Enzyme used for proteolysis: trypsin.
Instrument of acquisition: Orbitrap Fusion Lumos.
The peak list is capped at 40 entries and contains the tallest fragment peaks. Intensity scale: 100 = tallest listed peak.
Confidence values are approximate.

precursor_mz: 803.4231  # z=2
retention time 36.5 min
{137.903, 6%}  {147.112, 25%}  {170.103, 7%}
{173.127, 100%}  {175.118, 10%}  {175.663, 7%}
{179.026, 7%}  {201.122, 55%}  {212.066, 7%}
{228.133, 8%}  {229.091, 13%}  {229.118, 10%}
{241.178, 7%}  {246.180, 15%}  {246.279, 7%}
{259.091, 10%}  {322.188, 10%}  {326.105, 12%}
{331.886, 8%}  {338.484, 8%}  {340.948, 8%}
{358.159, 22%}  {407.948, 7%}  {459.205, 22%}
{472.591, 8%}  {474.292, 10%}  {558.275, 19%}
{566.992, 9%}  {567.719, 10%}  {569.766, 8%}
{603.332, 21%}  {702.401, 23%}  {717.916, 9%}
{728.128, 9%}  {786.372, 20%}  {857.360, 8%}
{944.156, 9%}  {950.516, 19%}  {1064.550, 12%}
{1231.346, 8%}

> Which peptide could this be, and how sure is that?
1. SIINNNFTVEEVVK | confident

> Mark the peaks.
173.127	a_2+
201.122	b_2+
147.112	y_1+
702.401	y_6+
358.159	int(VEE)
459.205	int(TVEE)
603.332	y_5+
786.372	b_7-NH3+
950.516	y_8+
246.180	y_2+
229.091	int(NN)
1064.550	y_9+
474.292	y_4+
229.118	int(VE)
259.091	int(EE)
228.133	int(IN)

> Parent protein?
Indole-3-glycerol phosphate synthase (trpC, A5FA71), residues 63 to 76.

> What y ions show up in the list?
y1, y2, y4, y5, y6, y8 and y9.

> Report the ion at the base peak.
It is a_2+ at m/z 173.127: the first 2 residues (SI), charge 1+, minus CO.

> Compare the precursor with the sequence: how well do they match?
Since the calculated m/z is 803.4278, the error works out to -5.8 ppm.